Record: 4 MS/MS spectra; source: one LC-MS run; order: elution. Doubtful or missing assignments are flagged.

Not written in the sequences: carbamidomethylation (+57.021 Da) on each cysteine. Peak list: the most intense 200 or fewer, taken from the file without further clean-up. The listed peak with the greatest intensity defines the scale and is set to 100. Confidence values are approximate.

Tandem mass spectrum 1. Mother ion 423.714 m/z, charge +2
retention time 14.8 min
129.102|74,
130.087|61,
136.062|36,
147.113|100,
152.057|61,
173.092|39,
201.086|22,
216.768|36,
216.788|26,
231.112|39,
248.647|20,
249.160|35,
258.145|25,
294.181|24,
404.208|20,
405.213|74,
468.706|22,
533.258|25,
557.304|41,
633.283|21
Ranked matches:
1. AEIEQEK (75%)
2. something else (25%)
Assigned peaks: y1 at 147.11; y3 at 404.21; y4 at 533.26; b2 at 201.09; y1-H2O at 129.10; y1-NH3 at 130.09; y2-H2O at 258.15; a2 at 173.09

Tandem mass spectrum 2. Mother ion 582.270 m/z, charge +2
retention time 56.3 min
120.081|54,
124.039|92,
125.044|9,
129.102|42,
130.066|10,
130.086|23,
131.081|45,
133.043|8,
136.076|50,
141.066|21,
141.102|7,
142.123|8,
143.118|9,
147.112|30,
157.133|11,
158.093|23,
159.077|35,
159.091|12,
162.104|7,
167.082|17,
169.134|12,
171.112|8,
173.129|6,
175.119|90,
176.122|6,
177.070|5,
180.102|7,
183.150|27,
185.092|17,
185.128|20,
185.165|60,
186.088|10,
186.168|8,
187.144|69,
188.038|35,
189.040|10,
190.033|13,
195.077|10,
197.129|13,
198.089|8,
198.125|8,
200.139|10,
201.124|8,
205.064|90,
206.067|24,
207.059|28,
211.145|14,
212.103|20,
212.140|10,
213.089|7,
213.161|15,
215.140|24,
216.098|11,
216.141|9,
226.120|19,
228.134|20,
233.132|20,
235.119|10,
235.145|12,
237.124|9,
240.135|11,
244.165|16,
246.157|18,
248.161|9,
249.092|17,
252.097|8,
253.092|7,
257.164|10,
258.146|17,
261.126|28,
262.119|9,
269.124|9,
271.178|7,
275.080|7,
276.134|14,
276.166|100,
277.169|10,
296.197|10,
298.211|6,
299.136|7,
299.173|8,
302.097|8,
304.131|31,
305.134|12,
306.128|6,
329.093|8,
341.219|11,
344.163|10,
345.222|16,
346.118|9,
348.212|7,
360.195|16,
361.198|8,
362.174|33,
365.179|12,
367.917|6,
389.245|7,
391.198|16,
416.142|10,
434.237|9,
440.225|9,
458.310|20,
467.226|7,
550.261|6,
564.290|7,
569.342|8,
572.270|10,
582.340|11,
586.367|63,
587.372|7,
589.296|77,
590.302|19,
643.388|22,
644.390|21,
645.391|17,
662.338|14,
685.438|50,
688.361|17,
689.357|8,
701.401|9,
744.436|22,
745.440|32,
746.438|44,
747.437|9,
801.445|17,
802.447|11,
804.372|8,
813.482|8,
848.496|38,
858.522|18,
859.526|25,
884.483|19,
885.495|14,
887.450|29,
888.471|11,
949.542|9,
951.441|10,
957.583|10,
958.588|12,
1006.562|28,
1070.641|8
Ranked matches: none found
Some peaks fit a peptide that may have been co-isolated: SAGTYVQIVAR, 2+, precursor 582.82. Ions: b2 at 159.08; y1 at 175.12; b3 at 216.10; y2 at 246.16; y3 at 345.22; y4 at 458.31; y5 at 586.37; y6 at 685.44; y7 at 848.50; y8 at 949.54; y9 at 1006.56

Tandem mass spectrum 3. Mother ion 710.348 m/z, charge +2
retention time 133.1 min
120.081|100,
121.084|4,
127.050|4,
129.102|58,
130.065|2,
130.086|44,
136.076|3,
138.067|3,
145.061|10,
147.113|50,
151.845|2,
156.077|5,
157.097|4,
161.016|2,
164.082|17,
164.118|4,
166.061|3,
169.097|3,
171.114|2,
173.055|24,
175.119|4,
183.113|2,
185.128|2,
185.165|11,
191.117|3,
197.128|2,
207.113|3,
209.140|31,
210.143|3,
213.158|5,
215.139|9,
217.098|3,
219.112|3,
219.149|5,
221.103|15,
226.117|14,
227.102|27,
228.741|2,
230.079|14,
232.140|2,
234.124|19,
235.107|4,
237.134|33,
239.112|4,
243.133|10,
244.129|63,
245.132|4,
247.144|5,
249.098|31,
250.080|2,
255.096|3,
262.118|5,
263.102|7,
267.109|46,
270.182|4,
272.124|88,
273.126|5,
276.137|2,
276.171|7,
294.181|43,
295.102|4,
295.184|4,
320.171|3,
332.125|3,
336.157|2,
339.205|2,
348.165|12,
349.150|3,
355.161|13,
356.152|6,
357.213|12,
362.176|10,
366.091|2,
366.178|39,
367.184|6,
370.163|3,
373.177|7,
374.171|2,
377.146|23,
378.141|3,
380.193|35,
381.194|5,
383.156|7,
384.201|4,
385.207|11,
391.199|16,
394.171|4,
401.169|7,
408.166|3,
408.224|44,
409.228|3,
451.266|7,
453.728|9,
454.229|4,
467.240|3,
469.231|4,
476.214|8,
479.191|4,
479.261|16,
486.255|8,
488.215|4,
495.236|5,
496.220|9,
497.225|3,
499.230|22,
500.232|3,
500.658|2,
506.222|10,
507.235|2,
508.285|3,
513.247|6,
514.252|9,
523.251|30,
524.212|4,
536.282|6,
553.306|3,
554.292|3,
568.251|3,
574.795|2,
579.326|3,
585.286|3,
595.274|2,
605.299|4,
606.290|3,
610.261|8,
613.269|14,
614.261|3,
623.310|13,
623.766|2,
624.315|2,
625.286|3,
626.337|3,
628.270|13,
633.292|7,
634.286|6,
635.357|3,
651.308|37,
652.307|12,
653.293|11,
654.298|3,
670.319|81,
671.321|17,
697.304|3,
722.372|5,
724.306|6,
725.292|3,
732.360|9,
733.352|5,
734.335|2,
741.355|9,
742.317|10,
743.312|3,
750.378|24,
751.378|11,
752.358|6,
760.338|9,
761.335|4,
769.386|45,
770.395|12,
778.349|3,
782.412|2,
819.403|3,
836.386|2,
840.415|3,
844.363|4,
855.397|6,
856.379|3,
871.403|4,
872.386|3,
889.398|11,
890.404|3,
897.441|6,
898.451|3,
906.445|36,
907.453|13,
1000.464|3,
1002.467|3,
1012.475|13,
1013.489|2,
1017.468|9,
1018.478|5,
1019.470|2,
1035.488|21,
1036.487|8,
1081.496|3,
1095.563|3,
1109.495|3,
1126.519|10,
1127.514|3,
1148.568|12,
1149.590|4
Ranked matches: no peptide assigned

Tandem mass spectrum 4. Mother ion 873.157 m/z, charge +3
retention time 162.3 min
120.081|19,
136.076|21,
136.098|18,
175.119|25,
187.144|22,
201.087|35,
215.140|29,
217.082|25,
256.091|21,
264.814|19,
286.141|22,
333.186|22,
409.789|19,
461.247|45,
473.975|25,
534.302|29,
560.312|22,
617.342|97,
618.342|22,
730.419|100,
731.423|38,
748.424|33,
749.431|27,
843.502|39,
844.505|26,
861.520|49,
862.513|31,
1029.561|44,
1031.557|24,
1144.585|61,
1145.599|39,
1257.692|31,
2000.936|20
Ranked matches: none found

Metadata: The study covers Candida albicans and Proteus mirabilis HI4320. Sample conditions: strain: HI4320; medium: KBM cell culture medium; treatment: none (unconditioned medium); time: 5 h. The proteins were cleaved with trypsin. Recorded on Q Exactive HF.